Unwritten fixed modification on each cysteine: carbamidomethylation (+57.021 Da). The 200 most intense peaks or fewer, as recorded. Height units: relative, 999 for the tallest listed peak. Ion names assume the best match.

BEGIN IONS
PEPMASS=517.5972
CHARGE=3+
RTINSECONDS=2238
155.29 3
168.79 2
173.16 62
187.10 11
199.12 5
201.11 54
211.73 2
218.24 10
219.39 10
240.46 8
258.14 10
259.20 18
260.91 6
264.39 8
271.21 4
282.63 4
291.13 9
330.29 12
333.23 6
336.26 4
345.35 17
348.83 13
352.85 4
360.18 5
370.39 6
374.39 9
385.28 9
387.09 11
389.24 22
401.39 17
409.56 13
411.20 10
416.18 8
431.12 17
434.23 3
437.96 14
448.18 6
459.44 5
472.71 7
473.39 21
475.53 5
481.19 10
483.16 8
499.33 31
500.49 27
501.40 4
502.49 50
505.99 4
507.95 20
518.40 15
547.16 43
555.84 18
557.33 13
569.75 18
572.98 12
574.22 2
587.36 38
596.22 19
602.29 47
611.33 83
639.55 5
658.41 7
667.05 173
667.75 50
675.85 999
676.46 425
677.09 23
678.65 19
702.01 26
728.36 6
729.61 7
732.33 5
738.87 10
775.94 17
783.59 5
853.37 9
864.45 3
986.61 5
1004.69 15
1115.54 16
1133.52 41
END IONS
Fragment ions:
y8 2+	473.39
y9 2+ +F	547.16
y10 2+ +E	611.33
y11 2+ +E	675.85
a2	173.16
y11-H2O 2+ or b11 2+	667.05
Peptide: SIEEFEDVLRDAK
Probability: 99%
Lower-ranked matches: -
PTMs: none | Molecular formula: C67H107N17O25 | Calculated mass: 1549.7624 Da | Precursor error: +4.7 ppm | Share of listed intensity explained: 49% | Bond coverage: 4 of 12 | Taxon: Lactiplantibacillus plantarum | Precursor neutral mass: 1549.770 Da | Residues whose order the peaks leave open: S1-I2, E6-K13

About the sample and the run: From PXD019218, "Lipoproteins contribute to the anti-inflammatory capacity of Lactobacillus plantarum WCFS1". The sample under study is from Lactiplantibacillus plantarum WCFS1. Sample conditions: strain: WCFS1; material: culture supernatant proteins; medium: chemically defined medium; extract: TCA precipitation, SDS-PAGE gel slices; genotype: lgt deletion mutant; fraction: gel slice 5. The proteins underwent trypsin digestion. Precursors were fragmented using CID; instrument: LTQ Orbitrap. The fragment scans are low resolution (about ±0.5 m/z).